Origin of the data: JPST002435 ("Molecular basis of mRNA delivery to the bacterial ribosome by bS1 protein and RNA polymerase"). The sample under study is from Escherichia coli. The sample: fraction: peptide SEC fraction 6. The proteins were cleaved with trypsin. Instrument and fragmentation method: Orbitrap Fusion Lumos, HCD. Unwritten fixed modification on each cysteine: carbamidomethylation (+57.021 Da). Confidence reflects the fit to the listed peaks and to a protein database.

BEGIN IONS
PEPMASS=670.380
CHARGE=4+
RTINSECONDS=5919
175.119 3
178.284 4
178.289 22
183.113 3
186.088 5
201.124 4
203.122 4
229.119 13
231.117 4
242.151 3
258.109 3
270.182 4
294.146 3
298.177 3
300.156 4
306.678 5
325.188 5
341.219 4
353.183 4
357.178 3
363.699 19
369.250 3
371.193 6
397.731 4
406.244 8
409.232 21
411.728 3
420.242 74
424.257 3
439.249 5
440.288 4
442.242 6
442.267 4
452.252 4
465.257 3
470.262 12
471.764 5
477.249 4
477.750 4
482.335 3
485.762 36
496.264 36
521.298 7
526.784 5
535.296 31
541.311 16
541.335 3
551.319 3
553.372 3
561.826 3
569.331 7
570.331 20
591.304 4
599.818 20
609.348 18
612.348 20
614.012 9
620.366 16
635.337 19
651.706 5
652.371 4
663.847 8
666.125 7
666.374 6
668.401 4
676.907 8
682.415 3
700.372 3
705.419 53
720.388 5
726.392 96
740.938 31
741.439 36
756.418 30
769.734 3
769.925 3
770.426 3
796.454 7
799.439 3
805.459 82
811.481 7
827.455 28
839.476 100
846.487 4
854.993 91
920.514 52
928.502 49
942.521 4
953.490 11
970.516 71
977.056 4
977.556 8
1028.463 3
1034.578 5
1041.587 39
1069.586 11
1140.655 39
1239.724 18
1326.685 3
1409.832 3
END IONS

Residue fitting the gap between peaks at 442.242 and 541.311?
Difference 99.069, in line with valine (V) (residue mass 99.068).

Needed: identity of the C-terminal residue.
R, arginine.

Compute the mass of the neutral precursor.
Evaluating 4 × (m/z − 1.00728) gives 2677.491 Da.

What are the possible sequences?
RVGEVANLMVEAGLVVLTAFISPHR
Probability correct: 99%

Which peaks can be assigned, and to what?
175.119 -> y1; 183.113 -> internal IS-H2O; 186.088 -> internal AN; 201.124 -> internal IS; 203.122 -> internal MV-CO; 229.119 -> internal EV; 231.117 -> internal MV; 242.151 -> internal AGL; 258.109 -> internal EAG; 270.182 -> internal GLV; 298.177 -> internal ISP; 300.156 -> internal EVA; 306.678 -> b6++; 341.219 -> internal AGLV; 357.178 -> internal GEVA; 363.699 -> b7++; 369.250 -> internal GLVV; 371.193 -> internal EAGL; 409.232 -> y3; 411.728 -> b8-NH3++; 420.242 -> b8++; 442.242 -> b4; 477.249 -> b9-NH3++; 477.750 -> b9-NH3++ isotope; 485.762 -> b9++; 496.264 -> y4; 521.298 -> y9++; 526.784 -> b10-NH3++; 535.296 -> b10++; 541.311 -> b5; 561.826 -> y10-H2O++; 570.331 -> y16+++; 591.304 -> b11-NH3++; 599.818 -> b11++; 609.348 -> y5; 612.348 -> b6; 614.012 -> y17+++; 620.366 -> y11++; 635.337 -> b12++; 651.706 -> y18+++; 663.847 -> b13++; 666.125 -> prec-NH3++++; 666.374 -> prec-NH3++++ isotope; 668.401 -> y12-NH3++; 676.907 -> y12++; 705.419 -> y13++; 720.388 -> b14++; 726.392 -> b7; 740.938 -> y14++; 741.439 -> y14++ isotope; 756.418 -> y6; 769.925 -> b15++; 770.426 -> b15++ isotope; 796.454 -> y15-H2O++; 805.459 -> y15++; 811.481 -> a8; 827.455 -> y7; 839.476 -> b8; 846.487 -> y16-NH3++; 854.993 -> y16++; 920.514 -> y17++; 928.502 -> y8; 942.521 -> a9; 953.490 -> b9-NH3; 970.516 -> b9; 977.056 -> y18++; 977.556 -> y18++ isotope; 1041.587 -> y9; 1069.586 -> b10; 1140.655 -> y10; 1239.724 -> y11; 1326.685 -> b13; 1409.832 -> y13

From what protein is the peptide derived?
Adenylyl-sulfate kinase (cysC, P0A6J2), residues 88 to 112.

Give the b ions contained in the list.
b4, b5, b6, b7, b8, b9, b10, b11, b12, b13, b14 and b15.